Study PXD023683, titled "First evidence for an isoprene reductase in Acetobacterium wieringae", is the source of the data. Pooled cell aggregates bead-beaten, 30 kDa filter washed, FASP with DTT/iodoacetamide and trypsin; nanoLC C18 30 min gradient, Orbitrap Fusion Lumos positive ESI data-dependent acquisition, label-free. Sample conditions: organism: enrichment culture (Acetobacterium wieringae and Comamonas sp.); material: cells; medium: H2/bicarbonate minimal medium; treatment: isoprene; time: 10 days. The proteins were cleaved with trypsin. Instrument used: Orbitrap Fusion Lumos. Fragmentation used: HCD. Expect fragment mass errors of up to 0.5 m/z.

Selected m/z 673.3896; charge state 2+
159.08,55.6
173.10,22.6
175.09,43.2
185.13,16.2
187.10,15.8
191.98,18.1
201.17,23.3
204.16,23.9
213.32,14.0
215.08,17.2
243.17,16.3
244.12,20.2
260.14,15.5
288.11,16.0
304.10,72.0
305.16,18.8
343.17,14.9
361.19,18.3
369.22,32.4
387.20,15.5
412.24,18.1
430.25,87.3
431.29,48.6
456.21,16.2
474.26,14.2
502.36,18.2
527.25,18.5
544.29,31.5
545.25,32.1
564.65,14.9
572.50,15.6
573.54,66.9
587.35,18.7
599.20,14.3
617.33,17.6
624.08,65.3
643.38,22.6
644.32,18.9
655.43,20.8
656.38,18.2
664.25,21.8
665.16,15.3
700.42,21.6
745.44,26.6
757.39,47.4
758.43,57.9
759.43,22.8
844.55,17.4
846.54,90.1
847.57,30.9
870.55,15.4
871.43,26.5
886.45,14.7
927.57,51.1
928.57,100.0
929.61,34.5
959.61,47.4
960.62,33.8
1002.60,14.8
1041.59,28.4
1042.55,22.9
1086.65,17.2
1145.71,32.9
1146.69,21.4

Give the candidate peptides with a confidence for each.
VTWLTKDELIK (0.99)

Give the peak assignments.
{"imm(W)": 159.08, "a2": 173.10, "b2": 201.17, "y2-NH3": 243.17, "y2": 260.14, "b3-H2O": 369.22, "b3": 387.20, "y4": 502.36, "y9 2+": 573.54, "y5": 617.33, "y10 2+": 624.08, "y6": 745.44, "b7": 844.55, "y7": 846.54, "y7 M+1": 847.57, "y8": 959.61, "y8 M+1": 960.62, "b9": 1086.65, "y9": 1145.71, "y9 M+1": 1146.69}

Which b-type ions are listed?
b2, b3, b7 and b9.

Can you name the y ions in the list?
y2, y4, y5, y6, y7, y8, y9 and y10.

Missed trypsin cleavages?
Missed cleavages: 1; C-terminal to K6.

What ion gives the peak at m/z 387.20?
The m/z 387.20 peak is b3, meaning the first 3 residues (VTW), charge 1+.